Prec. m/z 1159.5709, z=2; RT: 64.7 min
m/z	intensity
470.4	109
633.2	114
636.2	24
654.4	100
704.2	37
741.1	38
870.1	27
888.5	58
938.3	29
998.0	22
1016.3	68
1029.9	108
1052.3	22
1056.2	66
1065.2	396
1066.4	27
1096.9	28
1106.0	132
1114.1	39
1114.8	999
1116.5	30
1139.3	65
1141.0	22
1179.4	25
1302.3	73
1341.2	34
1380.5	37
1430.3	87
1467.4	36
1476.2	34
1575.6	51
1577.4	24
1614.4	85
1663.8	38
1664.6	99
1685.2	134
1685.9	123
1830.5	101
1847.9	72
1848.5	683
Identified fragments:
470.4  y5
633.2  y6
636.2  b7-18
654.4  b7
704.2  y7
741.1  b8
870.1  b9-18
888.5  b9
938.3  y9
1016.3  b10
1052.3  y10
1139.3  y11
1179.4  b11
1302.3  y12
1380.5  b13
1430.3  y13
1467.4  b14
1577.4  y14
1614.4  b15
1664.6  y15
1685.9  b16
1830.5  b17-18
1848.5  b17
Putative peptide: LGPSEAVSFQYSNSFAYPLAVA (confidence 0.99)
Theoretical neutral mass: 2317.1267 Da
Matched intensity: 48%
Measured neutral mass: 2317.127 Da
Cleavage: one end was not made by the enzyme
Order not shown by the fragments: L1-V7, P18-A22

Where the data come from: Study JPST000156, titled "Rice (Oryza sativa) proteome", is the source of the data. This sample is of Oryza sativa origin. Experimental condition: material: undifferentiated cultured cells; extract: tryptic digest; fraction: SCX flow-through. Protease for the digest: trypsin. The peptide ions were fragmented by CID; the mass spectrometer was LTQ Orbitrap. Expect fragment mass errors of up to 0.5 m/z.